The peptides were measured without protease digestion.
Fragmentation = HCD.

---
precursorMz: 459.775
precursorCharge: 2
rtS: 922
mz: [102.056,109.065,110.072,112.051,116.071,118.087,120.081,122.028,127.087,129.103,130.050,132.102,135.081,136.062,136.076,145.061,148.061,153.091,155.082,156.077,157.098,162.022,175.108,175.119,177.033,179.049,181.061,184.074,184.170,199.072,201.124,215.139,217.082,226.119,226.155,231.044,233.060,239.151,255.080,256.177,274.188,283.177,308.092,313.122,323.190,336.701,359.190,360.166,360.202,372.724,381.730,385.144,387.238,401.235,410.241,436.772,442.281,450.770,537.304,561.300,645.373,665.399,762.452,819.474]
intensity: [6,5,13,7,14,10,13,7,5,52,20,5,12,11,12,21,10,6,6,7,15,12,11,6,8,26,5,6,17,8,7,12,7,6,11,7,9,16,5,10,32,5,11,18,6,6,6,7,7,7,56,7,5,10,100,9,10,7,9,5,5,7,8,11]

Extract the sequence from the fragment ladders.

For precursor m/z 459.775 and charge 2+: neutral mass 917.535 Da.

The y ions, taken from the C-terminus, build up from water plus a proton (19.018):
y1 118.087: +99.069 = V
y2 175.108: +57.021 = G
y(n) 537.304: +362.196 = residues not identified by this step
y(n) 665.399: +128.095 = K
y(n) 762.452: +97.053 = P
y(n) 819.474: +57.022 = G
Gap from the last y ion to MH+: 99.07 = V

Partial sequence: VGPK[gap 362.196]GV.

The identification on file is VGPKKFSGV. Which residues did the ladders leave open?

- KFS: calculated 362.195, observed 362.196
Its calculated mass is 917.533 Da, and the precursor gives 917.535.

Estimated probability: 99%
Ions assigned: 118.087 is y1; 120.081 is imm(F); 127.087 is internal GP-CO; 129.103 is a2; 145.061 is internal SG; 155.082 is internal GP; 157.098 is b2; 175.108 is y2; 226.155 is a3; 283.177 is internal GPK; 372.724 is b7++; 381.730 is y7++; 401.235 is b8++; 410.241 is y8++; 450.770 is parent-H2O++; 537.304 is y5; 645.373 is internal PKKFSG; 665.399 is y6; 762.452 is y7; 819.474 is y8